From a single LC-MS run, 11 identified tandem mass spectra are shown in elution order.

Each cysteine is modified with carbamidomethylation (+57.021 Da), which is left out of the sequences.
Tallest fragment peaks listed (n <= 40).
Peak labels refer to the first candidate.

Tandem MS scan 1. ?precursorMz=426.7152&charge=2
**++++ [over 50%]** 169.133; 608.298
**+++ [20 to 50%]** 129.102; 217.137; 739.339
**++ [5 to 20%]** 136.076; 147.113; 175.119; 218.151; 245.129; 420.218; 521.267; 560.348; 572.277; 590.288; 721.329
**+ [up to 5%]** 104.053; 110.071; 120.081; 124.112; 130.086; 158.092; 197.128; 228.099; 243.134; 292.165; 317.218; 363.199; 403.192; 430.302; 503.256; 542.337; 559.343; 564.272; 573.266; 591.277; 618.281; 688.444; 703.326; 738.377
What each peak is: {"104.05": "imm M", "158.09": "y1-NH3", "175.12": "y1", "217.14": "a2", "245.13": "b2", "363.20": "y3", "403.19": "y4-NH3", "420.22": "y4", "503.26": "y5-H2O", "521.27": "y5", "573.27": "b6-H2O", "590.29": "y6-H2O", "591.28": "b6", "608.30": "y6", "721.33": "y7-H2O", "739.34": "y7"}
Suggested sequence: LMSTGTSR
Assignment confidence: 0.99
Observed mass: 851.416 Da

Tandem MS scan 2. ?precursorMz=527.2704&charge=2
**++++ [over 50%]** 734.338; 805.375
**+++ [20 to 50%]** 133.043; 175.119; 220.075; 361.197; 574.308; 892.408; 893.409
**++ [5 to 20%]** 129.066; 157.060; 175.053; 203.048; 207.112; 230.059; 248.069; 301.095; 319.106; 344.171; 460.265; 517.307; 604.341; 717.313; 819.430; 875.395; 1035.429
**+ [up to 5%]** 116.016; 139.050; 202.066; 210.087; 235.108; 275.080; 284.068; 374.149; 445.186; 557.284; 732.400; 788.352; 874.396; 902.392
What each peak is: {"175.12": "y1", "207.11": "a2", "235.11": "b2", "517.31": "y5", "604.34": "y6", "732.40": "y7", "819.43": "y8"}
Suggested sequence: SFSQSSALAR
Assignment confidence: 0.90
Observed mass: 1052.526 Da

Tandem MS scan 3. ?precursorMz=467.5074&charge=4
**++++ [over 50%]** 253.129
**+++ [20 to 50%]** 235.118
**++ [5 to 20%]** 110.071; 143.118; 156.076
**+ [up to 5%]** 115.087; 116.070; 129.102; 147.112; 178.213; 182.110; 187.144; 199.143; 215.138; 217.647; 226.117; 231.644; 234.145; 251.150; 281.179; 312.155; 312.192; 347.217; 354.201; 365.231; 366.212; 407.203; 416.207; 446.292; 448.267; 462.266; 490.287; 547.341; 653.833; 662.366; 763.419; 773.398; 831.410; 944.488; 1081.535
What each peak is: {"110.07": "imm H", "129.10": "y1-H2O", "147.11": "y1", "231.64": "b4^2", "281.18": "b5^2", "347.22": "b3-H2O", "365.23": "b3", "407.20": "y7-H2O^2", "416.21": "y7^2", "462.27": "b8^2", "490.29": "y4", "653.83": "y11^2", "831.41": "y7", "944.49": "y8", "1081.54": "y9"}
Suggested sequence: HKVPVPQHLPEDLTEK
Assignment confidence: 0.90
Observed mass: 1866.000 Da

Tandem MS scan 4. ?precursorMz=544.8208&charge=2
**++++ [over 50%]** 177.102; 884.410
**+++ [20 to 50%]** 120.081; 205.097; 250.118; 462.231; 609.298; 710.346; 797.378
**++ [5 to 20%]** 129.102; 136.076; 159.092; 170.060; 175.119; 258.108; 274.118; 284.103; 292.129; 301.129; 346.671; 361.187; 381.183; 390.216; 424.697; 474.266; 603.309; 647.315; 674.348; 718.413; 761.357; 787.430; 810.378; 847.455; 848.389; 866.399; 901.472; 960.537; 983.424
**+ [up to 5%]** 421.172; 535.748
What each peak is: {"120.08": "imm F", "129.10": "y1-H2O", "718.41": "y6", "847.46": "y7", "960.54": "y8"}
Suggested sequence: KLEPVVFEK
Assignment confidence: 0.90
Observed mass: 1087.627 Da

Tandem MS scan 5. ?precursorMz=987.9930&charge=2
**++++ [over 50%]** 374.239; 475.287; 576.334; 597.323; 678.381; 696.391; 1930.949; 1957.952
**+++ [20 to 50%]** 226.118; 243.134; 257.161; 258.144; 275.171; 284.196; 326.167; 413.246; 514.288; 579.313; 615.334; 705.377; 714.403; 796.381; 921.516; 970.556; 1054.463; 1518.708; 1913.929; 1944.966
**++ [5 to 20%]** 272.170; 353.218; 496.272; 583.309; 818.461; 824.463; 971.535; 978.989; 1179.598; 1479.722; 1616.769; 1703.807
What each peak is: {"226.12": "b3", "272.17": "y2", "796.38": "y7", "921.52": "b9", "978.99": "p-H2O^2", "1054.46": "y9", "1179.60": "b11", "1479.72": "b14", "1518.71": "y13-NH3", "1616.77": "b15", "1703.81": "b16"}
Suggested sequence: GPALTPIRDEEWGGHSPR
Assignment confidence: 0.90
Observed mass: 1973.971 Da

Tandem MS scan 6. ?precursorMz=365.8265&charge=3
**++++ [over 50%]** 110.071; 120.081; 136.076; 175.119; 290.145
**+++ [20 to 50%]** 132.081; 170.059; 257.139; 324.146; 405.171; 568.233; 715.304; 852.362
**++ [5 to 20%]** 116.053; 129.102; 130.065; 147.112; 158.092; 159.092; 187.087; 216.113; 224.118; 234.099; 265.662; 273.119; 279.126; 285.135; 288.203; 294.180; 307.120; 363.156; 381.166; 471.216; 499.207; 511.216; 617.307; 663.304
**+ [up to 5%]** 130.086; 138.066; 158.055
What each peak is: {"110.07": "imm H", "120.08": "imm F", "136.08": "imm Y", "158.09": "y1-NH3", "159.09": "imm W", "175.12": "y1", "216.11": "a2", "257.14": "internal-HF-CO", "273.12": "y2-NH3", "285.14": "internal-HF", "290.15": "y2", "324.15": "internal-WH", "363.16": "b3-H2O", "381.17": "b3", "405.17": "y3", "471.22": "internal-WHF", "511.22": "y7-NH3^2", "568.23": "y4", "715.30": "y5", "852.36": "y6"}
Suggested sequence: GWHFYDDR
Assignment confidence: 0.99
Observed mass: 1094.458 Da

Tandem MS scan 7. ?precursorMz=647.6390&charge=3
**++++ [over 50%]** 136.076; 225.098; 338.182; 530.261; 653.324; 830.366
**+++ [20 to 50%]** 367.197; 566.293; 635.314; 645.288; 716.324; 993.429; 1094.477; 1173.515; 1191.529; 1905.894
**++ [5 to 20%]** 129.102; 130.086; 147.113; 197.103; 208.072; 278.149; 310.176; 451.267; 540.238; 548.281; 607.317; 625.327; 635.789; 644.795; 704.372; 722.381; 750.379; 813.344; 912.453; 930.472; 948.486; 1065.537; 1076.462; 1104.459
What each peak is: {"129.10": "y1-H2O", "130.09": "y1-NH3", "136.08": "imm Y", "147.11": "y1", "197.10": "a2", "225.10": "b2", "310.18": "y2", "338.18": "b3", "367.20": "y3", "451.27": "b4", "530.26": "y4", "548.28": "b5-H2O", "566.29": "b5", "625.33": "a6", "635.31": "b6-H2O", "635.79": "y11-H2O^2", "644.80": "y11^2", "645.29": "y5", "653.32": "b6", "716.32": "y6", "722.38": "a7", "750.38": "b7", "813.34": "y7-NH3", "830.37": "y7", "930.47": "b9-H2O", "993.43": "y8", "1076.46": "y9-H2O", "1094.48": "y9", "1173.52": "y10-H2O", "1191.53": "y10"}
Suggested sequence: SHLIDSPPTYNADYGYK
Assignment confidence: 0.99
Observed mass: 1939.895 Da

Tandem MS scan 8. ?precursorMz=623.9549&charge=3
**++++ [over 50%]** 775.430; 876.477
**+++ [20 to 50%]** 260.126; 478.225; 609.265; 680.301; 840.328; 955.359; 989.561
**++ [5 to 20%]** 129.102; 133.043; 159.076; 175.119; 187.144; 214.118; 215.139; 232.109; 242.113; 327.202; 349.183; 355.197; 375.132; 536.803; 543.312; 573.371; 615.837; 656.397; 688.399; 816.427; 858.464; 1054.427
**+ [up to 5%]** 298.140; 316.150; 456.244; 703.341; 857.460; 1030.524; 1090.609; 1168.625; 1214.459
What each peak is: {"133.04": "imm C(cam)", "175.12": "y1", "298.14": "internal-DSL-H2O", "316.15": "internal-DSL", "349.18": "y3", "375.13": "internal-CVD", "478.23": "y4", "543.31": "b5", "609.27": "y5", "656.40": "b6", "680.30": "y6", "816.43": "b7", "840.33": "y7", "955.36": "y8", "1030.52": "b9", "1054.43": "y9", "1214.46": "y10"}
Suggested sequence: VKDSLICVDCAMESSR
Assignment confidence: 0.99
Observed mass: 1868.843 Da

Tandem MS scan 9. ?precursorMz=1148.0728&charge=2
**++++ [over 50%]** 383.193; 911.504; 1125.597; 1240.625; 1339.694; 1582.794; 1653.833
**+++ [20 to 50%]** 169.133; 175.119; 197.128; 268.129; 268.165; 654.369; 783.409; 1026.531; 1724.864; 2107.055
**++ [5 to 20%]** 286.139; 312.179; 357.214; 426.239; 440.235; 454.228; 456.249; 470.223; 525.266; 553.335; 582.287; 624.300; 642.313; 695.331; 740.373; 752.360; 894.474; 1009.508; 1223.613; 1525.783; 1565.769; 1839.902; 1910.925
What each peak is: {"169.13": "internal-PV-CO", "175.12": "y1", "197.13": "internal-PV", "268.13": "b3-H2O", "268.17": "internal-PVA", "286.14": "b3", "312.18": "y2", "383.19": "internal-PVAD", "440.24": "y3", "454.23": "internal-PVADA", "456.25": "b5", "525.27": "internal-PVADAA", "624.30": "b7-H2O", "642.31": "b7", "654.37": "y5", "695.33": "b8-H2O", "752.36": "b9-H2O", "783.41": "y6", "894.47": "y7-NH3", "911.50": "y7", "1009.51": "y8-NH3", "1026.53": "y8", "1125.60": "y9", "1240.63": "y10", "1339.69": "y11", "1525.78": "y12", "1565.77": "y13-NH3", "1582.79": "y13", "1653.83": "y14", "1724.86": "y15", "1839.90": "y16", "1910.93": "y17", "2107.06": "y19"}
Suggested sequence: TSPVADAAGWVDVDKETLQHR
Assignment confidence: 0.99
Observed mass: 2294.131 Da

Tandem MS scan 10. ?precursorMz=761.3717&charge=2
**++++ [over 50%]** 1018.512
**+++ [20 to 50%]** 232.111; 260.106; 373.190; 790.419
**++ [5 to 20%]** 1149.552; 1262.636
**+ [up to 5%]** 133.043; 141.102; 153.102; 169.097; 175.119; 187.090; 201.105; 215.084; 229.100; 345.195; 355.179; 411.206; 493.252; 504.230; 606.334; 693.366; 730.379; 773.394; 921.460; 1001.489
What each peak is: {"133.04": "a1", "175.12": "y1", "201.11": "internal-MP-CO", "229.10": "internal-MP", "232.11": "a2", "260.11": "b2", "345.20": "a3", "355.18": "b3-H2O", "373.19": "b3", "493.25": "y4", "504.23": "b4", "606.33": "y5", "693.37": "y6", "773.39": "y7-NH3", "790.42": "y7", "921.46": "y8", "1001.49": "y9-NH3", "1018.51": "y9", "1149.55": "y10", "1262.64": "y11"}
Suggested sequence: CVLMPMPSLGFNR
Assignment confidence: 0.99
Observed mass: 1520.729 Da

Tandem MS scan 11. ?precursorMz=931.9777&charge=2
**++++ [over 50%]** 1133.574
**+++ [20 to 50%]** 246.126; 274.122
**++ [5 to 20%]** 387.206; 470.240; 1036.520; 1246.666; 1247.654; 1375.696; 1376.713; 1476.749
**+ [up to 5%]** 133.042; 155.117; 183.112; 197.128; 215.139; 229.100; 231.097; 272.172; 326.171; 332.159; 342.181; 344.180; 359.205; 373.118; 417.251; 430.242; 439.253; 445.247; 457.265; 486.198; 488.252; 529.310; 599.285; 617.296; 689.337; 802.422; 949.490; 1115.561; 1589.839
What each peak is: {"133.04": "a1", "197.13": "internal-LT-H2O", "215.14": "internal-LT", "231.10": "internal-TE", "246.13": "a2", "272.17": "y2", "274.12": "b2", "326.17": "internal-LTE-H2O", "332.16": "internal-PSF", "342.18": "y3-NH3", "344.18": "internal-LTE", "359.21": "y3", "387.21": "b3", "430.24": "y4", "445.25": "internal-LPSF", "457.27": "internal-LLTE", "470.24": "b4-H2O", "488.25": "b4", "529.31": "y5", "599.29": "b5-H2O", "617.30": "b5", "689.34": "y6", "802.42": "y7", "949.49": "y8", "1036.52": "y9", "1115.56": "y10-H2O", "1133.57": "y10", "1246.67": "y11", "1375.70": "y12", "1476.75": "y13", "1589.84": "y14"}
Suggested sequence: CLLTELPSFLCVASPR
Assignment confidence: 0.99
Observed mass: 1861.941 Da

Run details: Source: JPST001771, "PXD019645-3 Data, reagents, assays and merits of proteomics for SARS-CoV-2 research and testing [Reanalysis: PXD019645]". The sample: material: cells. Enzymatic digestion was performed using trypsin. Spectra from Orbitrap Fusion Lumos.